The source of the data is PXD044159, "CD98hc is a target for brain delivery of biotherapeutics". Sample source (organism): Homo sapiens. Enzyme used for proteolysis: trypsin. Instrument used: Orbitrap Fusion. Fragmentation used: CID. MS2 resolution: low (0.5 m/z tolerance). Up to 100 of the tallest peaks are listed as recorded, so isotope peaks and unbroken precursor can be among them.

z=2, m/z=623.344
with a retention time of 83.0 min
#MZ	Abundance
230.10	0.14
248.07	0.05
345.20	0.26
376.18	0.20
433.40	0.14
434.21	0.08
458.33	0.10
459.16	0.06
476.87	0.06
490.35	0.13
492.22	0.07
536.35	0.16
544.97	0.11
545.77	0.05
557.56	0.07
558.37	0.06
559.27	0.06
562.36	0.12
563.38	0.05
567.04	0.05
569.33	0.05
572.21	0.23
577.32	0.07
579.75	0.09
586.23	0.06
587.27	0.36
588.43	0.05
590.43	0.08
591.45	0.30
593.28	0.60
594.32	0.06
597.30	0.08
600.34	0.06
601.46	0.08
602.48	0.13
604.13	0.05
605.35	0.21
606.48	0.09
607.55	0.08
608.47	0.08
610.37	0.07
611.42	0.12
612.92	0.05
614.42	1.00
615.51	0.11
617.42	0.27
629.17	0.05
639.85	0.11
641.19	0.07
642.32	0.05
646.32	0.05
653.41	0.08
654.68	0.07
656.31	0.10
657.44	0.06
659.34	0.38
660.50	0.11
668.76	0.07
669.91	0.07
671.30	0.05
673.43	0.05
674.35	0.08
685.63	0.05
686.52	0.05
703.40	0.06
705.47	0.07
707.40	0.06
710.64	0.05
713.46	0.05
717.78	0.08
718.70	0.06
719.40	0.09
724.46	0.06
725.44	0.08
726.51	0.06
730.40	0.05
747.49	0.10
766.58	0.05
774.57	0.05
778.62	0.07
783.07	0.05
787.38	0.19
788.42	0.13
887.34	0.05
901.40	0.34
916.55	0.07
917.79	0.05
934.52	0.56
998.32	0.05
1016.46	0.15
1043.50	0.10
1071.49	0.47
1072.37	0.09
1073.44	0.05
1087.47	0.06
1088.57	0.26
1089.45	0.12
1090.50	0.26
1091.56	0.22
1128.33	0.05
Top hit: [TMT6plex]-DLESLFHR (prob. 99%)
Modifications: a TMT 6/10/11-plex tag on the N-terminus
Calculated monoisotopic mass: 1244.6716 Da
Intensity explained: 39%
Backbone bonds with an ion: 7 of 7
Assigned peaks: b1+ at 345.20, b2+ at 458.33, y3+ at 459.16, b7++ at 536.35, a3+ at 559.27, b3-H2O+ at 569.33, y4+ at 572.21, b3+ at 587.27, b3+ iso1 at 588.43, p-H2O++ at 614.42, a4+ at 646.32, b4-H2O+ at 656.31, y5+ at 659.34, y5+ iso1 at 660.50, b4+ at 674.35, b5+ at 787.38, y7+ at 901.40, b6+ at 934.52, a7+ at 1043.50, b7+ at 1071.49, b7+ iso1 at 1072.37